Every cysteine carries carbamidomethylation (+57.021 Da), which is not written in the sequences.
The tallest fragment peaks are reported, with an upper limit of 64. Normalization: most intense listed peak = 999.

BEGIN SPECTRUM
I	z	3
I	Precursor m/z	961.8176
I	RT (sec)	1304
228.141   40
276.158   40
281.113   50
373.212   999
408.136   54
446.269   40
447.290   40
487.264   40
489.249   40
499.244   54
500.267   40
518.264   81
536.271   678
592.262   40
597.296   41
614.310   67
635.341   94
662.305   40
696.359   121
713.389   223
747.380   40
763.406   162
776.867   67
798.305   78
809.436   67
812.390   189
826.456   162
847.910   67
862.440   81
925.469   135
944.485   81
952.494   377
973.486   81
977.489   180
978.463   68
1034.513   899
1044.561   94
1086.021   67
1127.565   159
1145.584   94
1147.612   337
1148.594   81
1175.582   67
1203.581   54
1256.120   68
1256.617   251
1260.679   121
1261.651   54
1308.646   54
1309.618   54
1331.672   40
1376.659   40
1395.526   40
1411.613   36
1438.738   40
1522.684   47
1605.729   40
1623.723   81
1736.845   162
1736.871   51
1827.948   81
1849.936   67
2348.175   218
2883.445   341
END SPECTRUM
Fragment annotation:
y2 276.16
y3 373.21
y4 536.27
y5 635.34
y6 763.41
y8 977.49
y8²⁺ 489.25
y9 1034.51
y10 1147.61
y11 1260.68
y19²⁺ 1086.02
b5 500.27
b6 614.31
b7 713.39
b8 826.46
b9 973.49
b11 1145.58
b12 1308.65
b16 1736.85
b17 1849.94
b22 2348.18
y4-H2O 518.26
b6-NH3 597.30
b7-NH3 696.36
b8-NH3 809.44
b11-H2O 1127.57
b15-H2O 1605.73
prec 2883.45
Peptide: VIESANVIM[+15.9949]ATYEDALLGDVQVYPEK
Confidence: 0.99
Modifications: oxidation on M9 | Formula: C128H203N29O44S | Matched intensity: 67% | Precursor neutral mass: 2882.431 Da

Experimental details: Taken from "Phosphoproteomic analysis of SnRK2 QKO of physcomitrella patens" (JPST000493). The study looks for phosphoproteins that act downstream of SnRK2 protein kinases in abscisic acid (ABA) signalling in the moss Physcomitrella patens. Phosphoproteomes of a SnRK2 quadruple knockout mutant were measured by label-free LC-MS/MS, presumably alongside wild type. Sample conditions: organism: Physcomitrella patens. Enzyme used for proteolysis: trypsin. The spectra were recorded on TripleTOF 5600.